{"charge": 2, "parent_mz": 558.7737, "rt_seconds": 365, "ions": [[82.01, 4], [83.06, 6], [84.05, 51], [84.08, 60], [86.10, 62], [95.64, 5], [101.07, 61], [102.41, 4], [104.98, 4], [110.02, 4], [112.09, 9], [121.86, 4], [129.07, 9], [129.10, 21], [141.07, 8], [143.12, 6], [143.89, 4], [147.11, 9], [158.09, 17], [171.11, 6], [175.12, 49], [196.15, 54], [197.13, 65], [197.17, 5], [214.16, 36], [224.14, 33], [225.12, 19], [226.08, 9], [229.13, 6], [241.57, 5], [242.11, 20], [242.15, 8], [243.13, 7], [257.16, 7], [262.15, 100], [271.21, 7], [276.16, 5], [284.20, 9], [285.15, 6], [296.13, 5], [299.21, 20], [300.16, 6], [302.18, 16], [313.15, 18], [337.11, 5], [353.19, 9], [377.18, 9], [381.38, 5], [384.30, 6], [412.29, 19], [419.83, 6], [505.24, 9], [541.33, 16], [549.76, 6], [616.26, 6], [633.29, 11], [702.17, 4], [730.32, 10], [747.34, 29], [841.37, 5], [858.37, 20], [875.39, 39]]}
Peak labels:
- 84.05: imm. Q-17
- 86.10: imm. L/I
- 101.07: a1
- 112.09: imm. R-17
- 158.09: y1-17
- 175.12: y1
- 214.16: a2
- 224.14: b2-18
- 225.12: b2-17
- 242.15: b2
- 262.15: y2
- 353.19: b3-17
- 377.18: y3
- 505.24: y4
- 549.76: precursor-18(2+)
- 616.26: y5-17
- 633.29: y5
- 730.32: y6-17
- 747.34: y6
- 858.37: y7-17
- 875.39: y7
Proposed peptide: QLQNQQDSR 99%
Chemical formula: C43H73N17O18; Theoretical neutral mass: 1115.5319 Da; Mass error: +0.8 ppm; Cleavages seen: 7 of 8; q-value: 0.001

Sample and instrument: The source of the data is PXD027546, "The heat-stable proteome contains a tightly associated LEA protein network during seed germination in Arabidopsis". Species sampled: Arabidopsis thaliana. The sample: strain: Col-0; genotype: wild type; extract: heat-stable protein fraction. The proteins underwent trypsin digestion. The fragmentation method was HCD, and the measurements were made on Q Exactive HF.